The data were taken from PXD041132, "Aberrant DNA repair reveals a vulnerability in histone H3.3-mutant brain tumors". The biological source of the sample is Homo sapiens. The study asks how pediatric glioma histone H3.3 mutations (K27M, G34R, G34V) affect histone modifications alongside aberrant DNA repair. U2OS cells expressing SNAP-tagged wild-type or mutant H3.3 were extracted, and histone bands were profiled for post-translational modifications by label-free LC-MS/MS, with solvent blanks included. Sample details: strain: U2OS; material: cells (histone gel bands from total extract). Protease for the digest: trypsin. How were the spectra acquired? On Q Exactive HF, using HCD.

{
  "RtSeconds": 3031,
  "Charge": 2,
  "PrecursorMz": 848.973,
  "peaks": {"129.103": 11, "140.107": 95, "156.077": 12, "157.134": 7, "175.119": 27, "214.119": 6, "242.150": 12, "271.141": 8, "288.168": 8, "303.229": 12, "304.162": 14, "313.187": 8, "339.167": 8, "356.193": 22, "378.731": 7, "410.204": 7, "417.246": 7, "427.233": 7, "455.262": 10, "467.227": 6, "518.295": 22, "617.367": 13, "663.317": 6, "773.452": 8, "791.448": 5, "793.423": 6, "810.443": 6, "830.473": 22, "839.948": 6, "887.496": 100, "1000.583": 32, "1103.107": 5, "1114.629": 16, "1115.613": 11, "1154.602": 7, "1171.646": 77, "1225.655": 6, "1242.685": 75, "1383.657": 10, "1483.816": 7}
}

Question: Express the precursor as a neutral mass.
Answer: 1695.931 Da, obtained as 2 × (m/z − 1.00728).

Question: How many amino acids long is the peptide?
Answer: A total of 17 residues.

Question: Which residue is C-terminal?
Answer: R = arginine.

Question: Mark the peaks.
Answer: 175.119 (y1); 214.119 (b2); 242.150 (GK(+56.03) internal); 271.141 (b3); 304.162 (y2); 313.187 (GK(+56.03)A internal); 356.193 (NGK(+56.03) internal); 417.246 (y3); 427.233 (NGK(+56.03)A internal); 455.262 (b4); 518.295 (y4); 617.367 (y5); 773.452 (y7); 793.423 (b8-NH3); 810.443 (b8); 830.473 (y8); 887.496 (y9); 1000.583 (y10); 1114.629 (y11); 1171.646 (y12); 1225.655 (y13-NH3); 1242.685 (y13); 1483.816 (y15)

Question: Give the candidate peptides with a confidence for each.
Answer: VNGK(+56.03)AGNLGGGVVTIER, strong, 90%

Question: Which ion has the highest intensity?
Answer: Peak at m/z 887.496, assigned y9: the last 9 residues (GGGVVTIER), charge 1+.